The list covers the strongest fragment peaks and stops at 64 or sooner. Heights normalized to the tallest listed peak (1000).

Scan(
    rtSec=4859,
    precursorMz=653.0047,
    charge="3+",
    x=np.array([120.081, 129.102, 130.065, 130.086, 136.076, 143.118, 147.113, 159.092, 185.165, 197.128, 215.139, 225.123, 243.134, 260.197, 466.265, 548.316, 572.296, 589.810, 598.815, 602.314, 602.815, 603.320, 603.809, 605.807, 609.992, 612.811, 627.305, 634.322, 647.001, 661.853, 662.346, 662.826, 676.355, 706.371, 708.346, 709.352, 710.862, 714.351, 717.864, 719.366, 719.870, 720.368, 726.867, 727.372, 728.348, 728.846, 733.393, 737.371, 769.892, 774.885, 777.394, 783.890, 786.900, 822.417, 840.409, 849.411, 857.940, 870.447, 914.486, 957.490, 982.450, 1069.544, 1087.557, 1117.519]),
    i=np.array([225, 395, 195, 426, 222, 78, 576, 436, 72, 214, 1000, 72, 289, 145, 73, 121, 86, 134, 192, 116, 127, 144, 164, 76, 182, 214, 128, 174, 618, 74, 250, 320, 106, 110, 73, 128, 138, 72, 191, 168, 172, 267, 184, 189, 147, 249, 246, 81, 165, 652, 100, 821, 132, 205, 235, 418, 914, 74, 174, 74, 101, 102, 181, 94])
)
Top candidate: ELAAVRTVC(cam)SHVENMIK
Probability: 99%
Other candidates: none close
Modifications: carbamidomethylation on C9 | Elemental formula: C82H141N25O26S2 | Error: +0.1 ppm | Cleavages seen: 14 of 16 | Protein: Large ribosomal subunit protein uL6 (LOC113497792, A0A7E5VYY3) | Species: Trichoplusia ni | Precursor neutral mass: 1955.992 Da | Order not fixed by the main ion series: R6-V8
Fragment matches: 129.102 (y1-H2O); 130.086 (y1-NH3); 147.113 (y1); 215.139 (a2); 225.123 (b2-H2O); 243.134 (b2); 260.197 (y2); 466.265 (b5-H2O); 572.296 (y15(3+)); 603.809 (b11-H2O(2+)); 609.992 (y16(3+)); 612.811 (b11(2+)); 634.322 (y5); 647.001 (precursor-H2O(3+)); 662.346 (b12(2+)); 717.864 (b13-H2O(2+)); 726.867 (b13(2+)); 727.372 (b13(2+) isotope); 728.846 (y12-NH3(2+)); 733.393 (y6); 737.371 (y12(2+)); 774.885 (b14-H2O(2+)); 783.890 (b14(2+)); 786.900 (y13(2+)); 822.417 (y14(2+)); 840.409 (b15-H2O(2+)); 849.411 (b15(2+)); 857.940 (y15(2+)); 870.447 (y7); 914.486 (y16(2+)); 957.490 (y8); 1069.544 (b10-H2O); 1087.557 (b10); 1117.519 (y9)

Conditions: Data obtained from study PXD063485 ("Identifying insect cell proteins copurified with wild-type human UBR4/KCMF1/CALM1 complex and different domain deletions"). The sample derives from Trichoplusia ni. The protein sample was treated with trypsin for digestion. Which instrument and fragmentation? Orbitrap Exploris 480 and HCD.